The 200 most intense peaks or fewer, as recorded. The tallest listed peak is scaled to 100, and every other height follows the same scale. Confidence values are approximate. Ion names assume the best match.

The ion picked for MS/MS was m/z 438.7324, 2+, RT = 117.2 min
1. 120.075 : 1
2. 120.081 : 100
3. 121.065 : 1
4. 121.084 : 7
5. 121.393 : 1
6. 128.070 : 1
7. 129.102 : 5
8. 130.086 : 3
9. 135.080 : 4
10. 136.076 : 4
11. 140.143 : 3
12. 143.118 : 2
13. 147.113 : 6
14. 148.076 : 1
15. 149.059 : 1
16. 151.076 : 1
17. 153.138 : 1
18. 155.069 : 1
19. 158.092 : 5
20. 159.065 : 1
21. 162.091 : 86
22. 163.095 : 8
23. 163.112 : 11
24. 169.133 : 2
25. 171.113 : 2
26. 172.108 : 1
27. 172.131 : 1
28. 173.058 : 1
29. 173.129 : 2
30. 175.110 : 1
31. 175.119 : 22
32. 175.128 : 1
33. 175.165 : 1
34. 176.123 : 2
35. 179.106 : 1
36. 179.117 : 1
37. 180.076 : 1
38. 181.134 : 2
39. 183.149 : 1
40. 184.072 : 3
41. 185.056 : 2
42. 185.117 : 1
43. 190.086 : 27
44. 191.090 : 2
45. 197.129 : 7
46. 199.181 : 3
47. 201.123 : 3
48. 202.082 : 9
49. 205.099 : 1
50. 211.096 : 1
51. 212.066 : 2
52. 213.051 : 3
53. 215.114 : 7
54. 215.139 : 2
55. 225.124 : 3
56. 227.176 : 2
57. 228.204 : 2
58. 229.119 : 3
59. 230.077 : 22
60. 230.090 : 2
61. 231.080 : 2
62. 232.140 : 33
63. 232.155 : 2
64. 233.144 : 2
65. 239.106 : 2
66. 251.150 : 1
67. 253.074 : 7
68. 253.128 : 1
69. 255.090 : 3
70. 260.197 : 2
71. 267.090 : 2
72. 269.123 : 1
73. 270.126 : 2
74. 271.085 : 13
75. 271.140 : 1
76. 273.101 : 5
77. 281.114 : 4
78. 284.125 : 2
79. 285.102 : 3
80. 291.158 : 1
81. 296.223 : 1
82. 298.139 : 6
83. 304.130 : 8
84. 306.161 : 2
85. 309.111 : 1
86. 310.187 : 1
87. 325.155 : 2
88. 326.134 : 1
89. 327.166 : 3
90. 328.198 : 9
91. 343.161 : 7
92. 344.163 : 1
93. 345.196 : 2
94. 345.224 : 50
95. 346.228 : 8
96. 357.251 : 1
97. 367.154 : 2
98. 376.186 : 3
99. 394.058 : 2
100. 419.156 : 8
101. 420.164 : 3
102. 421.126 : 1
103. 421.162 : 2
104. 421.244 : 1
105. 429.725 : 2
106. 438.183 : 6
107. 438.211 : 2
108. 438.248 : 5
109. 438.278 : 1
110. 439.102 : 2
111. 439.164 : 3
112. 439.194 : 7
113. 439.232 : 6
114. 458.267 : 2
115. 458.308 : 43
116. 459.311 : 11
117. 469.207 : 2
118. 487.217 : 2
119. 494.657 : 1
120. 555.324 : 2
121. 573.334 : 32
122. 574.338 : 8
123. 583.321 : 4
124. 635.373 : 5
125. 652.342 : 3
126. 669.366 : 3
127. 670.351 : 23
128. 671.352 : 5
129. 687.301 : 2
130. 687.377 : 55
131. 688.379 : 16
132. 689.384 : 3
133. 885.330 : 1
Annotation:
mz,ion
120.081,Imm-F
121.084,Imm-F iso1
143.118,int(LG-CO)
158.092,y1-NH3+
162.091,a1+
163.095,a1+ iso1
171.113,int(LG)
175.119,y1+
176.123,y1+ iso1
190.086,b1+
191.090,b1+ iso1
199.181,int(IL-CO)
201.123,int(DI-CO)
202.082,int(ND-CO)
215.114,y2-NH3+
227.176,int(IL)
229.119,int(DI)
230.077,int(ND)
231.080,int(ND) iso1
232.140,y2+
233.144,y2+ iso1
304.130,b2+
328.198,y3-NH3+
343.161,int(NDI)
344.163,int(NDI) iso1
345.224,y3+
346.228,y3+ iso1
419.156,b3+
429.725,prec-H2O++
458.308,y4+
459.311,y4+ iso1
555.324,y5-H2O+
573.334,y5+
574.338,y5+ iso1
669.366,y6-H2O+
670.351,y6-NH3+
671.352,y6-NH3+ iso1
687.377,y6+
688.379,y6+ iso1
689.384,y6+ iso2
Interpretation: (+42.01)-FNDILGR - 90%
Calculated mass: 875.4501 Da
Explained intensity: 73%

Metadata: Source organism: Homo sapiens. Sample conditions: strain: MOLM-14; material: cells; genotype: NRAS G12C; extract: multiplexed kinase inhibitor bead enrichment. Cleaved with trypsin. Acquisition details: instrument Q Exactive HF, fragmentation HCD.